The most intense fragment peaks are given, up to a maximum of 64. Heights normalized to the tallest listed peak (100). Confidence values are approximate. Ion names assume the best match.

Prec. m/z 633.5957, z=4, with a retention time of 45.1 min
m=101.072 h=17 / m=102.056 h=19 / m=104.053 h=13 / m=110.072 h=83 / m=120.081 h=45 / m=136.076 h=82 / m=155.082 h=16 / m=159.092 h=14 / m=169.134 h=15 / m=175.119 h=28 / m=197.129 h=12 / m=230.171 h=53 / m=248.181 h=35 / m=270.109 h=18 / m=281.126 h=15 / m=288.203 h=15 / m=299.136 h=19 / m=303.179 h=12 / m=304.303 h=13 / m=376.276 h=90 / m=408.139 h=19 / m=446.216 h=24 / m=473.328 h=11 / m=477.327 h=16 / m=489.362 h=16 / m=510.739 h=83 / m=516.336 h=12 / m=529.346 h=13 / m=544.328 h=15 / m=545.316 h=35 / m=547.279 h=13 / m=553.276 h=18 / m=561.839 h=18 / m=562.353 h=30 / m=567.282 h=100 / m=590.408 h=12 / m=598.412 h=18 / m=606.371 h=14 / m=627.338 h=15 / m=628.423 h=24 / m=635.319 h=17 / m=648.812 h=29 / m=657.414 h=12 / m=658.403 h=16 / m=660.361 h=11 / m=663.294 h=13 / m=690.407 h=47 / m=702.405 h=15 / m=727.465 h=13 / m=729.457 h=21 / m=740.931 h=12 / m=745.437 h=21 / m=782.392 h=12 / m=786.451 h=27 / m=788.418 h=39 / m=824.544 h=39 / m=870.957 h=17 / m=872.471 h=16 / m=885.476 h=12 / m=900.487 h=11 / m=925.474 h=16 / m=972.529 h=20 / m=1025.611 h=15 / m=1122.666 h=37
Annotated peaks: 567.282 b9++, 510.739 b8++, 110.072 Imm-H, 136.076 Imm-Y, 230.171 tag ion, 824.544 y8, 1122.666 y12, 648.812 b10++, 175.119 y1, 446.216 b7++, 102.056 Imm-E, 299.136 int PGGS, 561.839 y12++, 635.319 b17+++, 1025.611 y11, 529.346 y5, 303.179 y3, 782.392 b13++
Candidate sequences:
* [TMT6plex]-GHHGASDELYLPGGSPVVLLGAR, probability 0.99
Modified residues: a TMT 6/10/11-plex tag on the N-terminus; Chemical formula: C110[13C]4H180N31[15N]O33; Theoretical neutral mass: 2530.3495 Da; Mass error: +1.7 ppm; Share of listed intensity explained: 42%; Bond coverage: 12 of 22; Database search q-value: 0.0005; From protein: Centromere protein C (Cenpc, E9PSW8); Organism: Rattus norvegicus; Measured neutral mass: 2530.354 Da; Stretches of unproven order: G1-D7, G14-S15, P16-V17, G21-A22
Apparently also in the isolation window: [TMT6plex]-EGMLQHWELGQALR/3 at m/z 633.01, with 288.203 y2, 547.279 b3, 660.361 b4, 786.451 y7, 788.418 b5, 925.474 b6, 972.529 y8

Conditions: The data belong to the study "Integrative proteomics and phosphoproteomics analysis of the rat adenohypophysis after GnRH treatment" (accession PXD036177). Sample organism: Rattus norvegicus. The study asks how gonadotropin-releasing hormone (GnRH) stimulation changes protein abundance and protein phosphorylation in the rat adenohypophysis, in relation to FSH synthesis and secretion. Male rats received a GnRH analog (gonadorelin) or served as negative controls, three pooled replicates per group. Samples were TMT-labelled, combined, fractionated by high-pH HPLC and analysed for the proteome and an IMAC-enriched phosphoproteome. Sample conditions: material: adenohypophysis; multiplexed conditions: negative control and GnRH (gonadorelin) treated. Protein cleavage by trypsin. Acquisition details: instrument Q Exactive HF, fragmentation HCD.